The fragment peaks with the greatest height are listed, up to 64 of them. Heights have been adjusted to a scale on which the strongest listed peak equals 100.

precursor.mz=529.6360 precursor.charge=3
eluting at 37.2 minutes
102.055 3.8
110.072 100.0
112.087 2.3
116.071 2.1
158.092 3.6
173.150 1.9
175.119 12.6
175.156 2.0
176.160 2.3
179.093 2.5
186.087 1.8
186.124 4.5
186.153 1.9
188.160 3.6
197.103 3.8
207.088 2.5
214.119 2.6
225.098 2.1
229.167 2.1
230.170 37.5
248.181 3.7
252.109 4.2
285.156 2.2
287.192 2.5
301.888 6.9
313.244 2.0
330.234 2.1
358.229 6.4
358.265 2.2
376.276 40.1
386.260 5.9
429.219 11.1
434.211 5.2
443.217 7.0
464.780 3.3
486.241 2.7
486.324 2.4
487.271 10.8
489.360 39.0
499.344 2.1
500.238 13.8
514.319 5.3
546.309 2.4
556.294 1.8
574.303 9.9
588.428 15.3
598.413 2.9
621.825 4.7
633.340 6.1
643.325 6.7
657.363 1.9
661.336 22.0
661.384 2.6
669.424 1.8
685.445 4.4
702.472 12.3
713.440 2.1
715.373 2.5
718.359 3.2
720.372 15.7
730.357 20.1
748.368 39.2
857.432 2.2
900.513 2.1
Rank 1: (tmt)-QESSSHNVIK(tmt)
Probability correct: 99%
Other candidates: none close
Elemental formula: C62[13C]8H117N17[15N]2O22; Calculated monoisotopic mass: 1585.8830 Da; Matched intensity: 79%; Bonds covered: 9 of 9; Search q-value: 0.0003; Residues the ladder does not order: none
Peak identities: 376.276 (y1+), 489.360 (y2+), 588.428 (y3+), 702.472 (y4+), 358.229 (b1+), 487.271 (b2+), 574.303 (b3+), 661.336 (b4+), 748.368 (b5+), 443.217 (b6++), 500.238 (b7++), 358.265 (y1-H2O+), 685.445 (y4-NH3+), 556.294 (b3-H2O+), 643.325 (b4-H2O+), 730.357 (b5-H2O+), 434.211 (b6-H2O++), 330.234 (a1+), 546.309 (a3+), 633.340 (a4+), 720.372 (a5+), 186.124 (internal NV-CO), 197.103 (internal SH-CO), 207.088 (internal SH-H2O), 214.119 (internal NV), 225.098 (internal SH), 252.109 (internal HN), 102.055 (imm(E)), 110.072 (imm(H)), 230.170 (whole tag)

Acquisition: Source organism: Mus musculus. Experimental condition: material: heart; mixed conditions: sexes and strains or genotypes in one TMT set; fraction: 3. The proteins underwent trypsin digestion. Measured on Q Exactive HF (HCD).